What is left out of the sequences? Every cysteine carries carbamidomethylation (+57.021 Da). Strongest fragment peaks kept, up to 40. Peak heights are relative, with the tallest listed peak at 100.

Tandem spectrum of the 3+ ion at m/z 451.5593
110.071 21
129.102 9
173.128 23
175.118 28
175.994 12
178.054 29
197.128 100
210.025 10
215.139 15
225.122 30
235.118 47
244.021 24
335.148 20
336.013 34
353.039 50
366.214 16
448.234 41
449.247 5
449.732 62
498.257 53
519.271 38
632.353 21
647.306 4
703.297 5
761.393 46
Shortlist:
- ELDPHEIALCR (0.99)
Formula: C57H93N17O19S; Bond coverage: 8 of 10; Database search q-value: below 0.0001; From protein: NAD(P)H dehydrogenase (Quinone) (PP_1644, Q88MC9); Organism: Pseudomonas putida
Peak labels:
  175.118 y1
  335.148 y2
  448.234 y3
  519.271 y4
  632.353 y5
  761.393 y6
  449.732 y7^2
  498.257 y8^2
  225.122 b2-H2O
  703.297 b6-H2O
  215.139 a2
  235.118 int PH
  110.071 immonium H

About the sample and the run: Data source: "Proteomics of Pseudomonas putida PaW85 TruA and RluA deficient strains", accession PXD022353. Origin (species): Pseudomonas putida KT2440. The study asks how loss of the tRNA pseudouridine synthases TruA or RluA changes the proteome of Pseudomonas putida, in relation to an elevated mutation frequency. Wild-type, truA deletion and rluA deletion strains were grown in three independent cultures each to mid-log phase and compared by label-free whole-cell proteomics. Proteins were cut into peptides with trypsin. The data come from LTQ Orbitrap XL.